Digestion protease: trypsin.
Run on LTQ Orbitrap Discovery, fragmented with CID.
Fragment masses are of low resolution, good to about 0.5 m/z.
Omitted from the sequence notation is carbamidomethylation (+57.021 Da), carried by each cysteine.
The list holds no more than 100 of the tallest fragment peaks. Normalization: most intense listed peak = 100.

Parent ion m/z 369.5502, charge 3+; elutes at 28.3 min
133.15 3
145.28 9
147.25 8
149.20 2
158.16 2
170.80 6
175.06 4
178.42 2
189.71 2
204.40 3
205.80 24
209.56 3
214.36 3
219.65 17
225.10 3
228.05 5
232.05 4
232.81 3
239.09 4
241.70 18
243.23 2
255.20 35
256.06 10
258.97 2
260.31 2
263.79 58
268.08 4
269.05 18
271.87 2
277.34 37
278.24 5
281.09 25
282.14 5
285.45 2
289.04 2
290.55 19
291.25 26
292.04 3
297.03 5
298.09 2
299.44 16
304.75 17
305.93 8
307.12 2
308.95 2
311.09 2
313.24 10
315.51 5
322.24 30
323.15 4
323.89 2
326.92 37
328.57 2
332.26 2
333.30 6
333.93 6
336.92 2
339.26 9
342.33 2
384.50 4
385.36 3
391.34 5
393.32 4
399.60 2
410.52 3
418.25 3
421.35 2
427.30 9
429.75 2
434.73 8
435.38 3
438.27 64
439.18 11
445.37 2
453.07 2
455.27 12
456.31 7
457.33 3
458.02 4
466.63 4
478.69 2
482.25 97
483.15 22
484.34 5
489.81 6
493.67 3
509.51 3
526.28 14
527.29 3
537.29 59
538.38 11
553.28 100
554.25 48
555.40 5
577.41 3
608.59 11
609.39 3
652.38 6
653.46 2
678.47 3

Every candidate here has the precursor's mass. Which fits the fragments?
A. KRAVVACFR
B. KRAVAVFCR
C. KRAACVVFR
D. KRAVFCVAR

(A)
For the b and y ions, the match counts are 17 for A, 15 for B, 11 for C and 9 for D.

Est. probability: 99%
Fragment assignments: 553.28 -> y4, 482.25 -> y3, 554.25 -> y4 isotope, 277.34 -> y4 2+, 326.92 -> y5 2+, 322.24 -> y2, 483.15 -> y3 isotope, 241.70 -> y3 2+, 219.65 -> b4-NH3 2+ or b4-H2O 2+, 455.27 -> b4, 313.24 -> b6 2+, 339.26 -> b3-NH3, 652.38 -> y5, 175.06 -> y1, 653.46 -> y5 isotope